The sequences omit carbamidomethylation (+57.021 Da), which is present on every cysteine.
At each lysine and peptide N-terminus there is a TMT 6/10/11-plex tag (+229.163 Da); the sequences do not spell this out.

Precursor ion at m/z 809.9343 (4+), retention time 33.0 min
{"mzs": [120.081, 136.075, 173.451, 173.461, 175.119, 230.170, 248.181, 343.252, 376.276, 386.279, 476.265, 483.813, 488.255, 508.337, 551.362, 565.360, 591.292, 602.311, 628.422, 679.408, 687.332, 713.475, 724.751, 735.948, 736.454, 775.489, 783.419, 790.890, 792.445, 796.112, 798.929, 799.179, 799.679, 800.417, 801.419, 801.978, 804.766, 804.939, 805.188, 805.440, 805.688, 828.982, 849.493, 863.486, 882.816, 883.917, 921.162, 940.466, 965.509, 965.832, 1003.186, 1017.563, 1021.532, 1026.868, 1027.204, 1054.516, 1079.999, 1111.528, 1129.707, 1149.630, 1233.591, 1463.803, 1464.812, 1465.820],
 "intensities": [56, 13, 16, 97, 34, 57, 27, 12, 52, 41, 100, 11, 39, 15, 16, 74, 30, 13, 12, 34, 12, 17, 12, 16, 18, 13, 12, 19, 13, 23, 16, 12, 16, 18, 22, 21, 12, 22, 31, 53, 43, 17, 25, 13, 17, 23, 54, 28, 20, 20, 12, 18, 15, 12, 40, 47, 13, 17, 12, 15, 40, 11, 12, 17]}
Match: IAKPFNPMLGETFELDRLDDMGLR
Confidence in the match: 0.99
Modifications: only the fixed ones
Formula: C139[13C]8H236N34[15N]2O41S2
Theoretical neutral mass: 3235.7139 Da
Precursor error: -1.8 ppm
Cleavages seen: 12 of 23
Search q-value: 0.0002
Species: Homo sapiens
Identified fragments: 175.12 -> y1+, 476.27 -> y4+, 591.29 -> y5+, 488.26 -> y8++, 602.31 -> y10++, 790.89 -> y13++, 883.92 -> y15++, 940.47 -> y16++, 1054.52 -> y18++, 1111.53 -> y19++, 1233.59 -> y21++, 965.51 -> y23+++, 343.25 -> b1+, 386.28 -> b3++, 508.34 -> b5++, 1129.71 -> b6+, 565.36 -> b6++, 679.41 -> b8++, 735.95 -> b9++, 828.98 -> b11++, 1017.56 -> b14++, 882.82 -> b19+++, 921.16 -> b20+++, 1021.53 -> b23+++, 805.44 -> precursor-H2O++++, 805.69 -> precursor-NH3++++, 120.08 -> F immonium, 230.17 -> tag ion, 736.45 -> b9++ isotope

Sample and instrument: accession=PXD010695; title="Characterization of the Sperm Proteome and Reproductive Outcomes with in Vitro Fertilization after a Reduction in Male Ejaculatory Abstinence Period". Species sampled: Homo sapiens. Sample details: material: sperm from semen; clinical group: normal. Peptides were generated by digestion with trypsin. MS/MS on Orbitrap Fusion, fragmentation by HCD.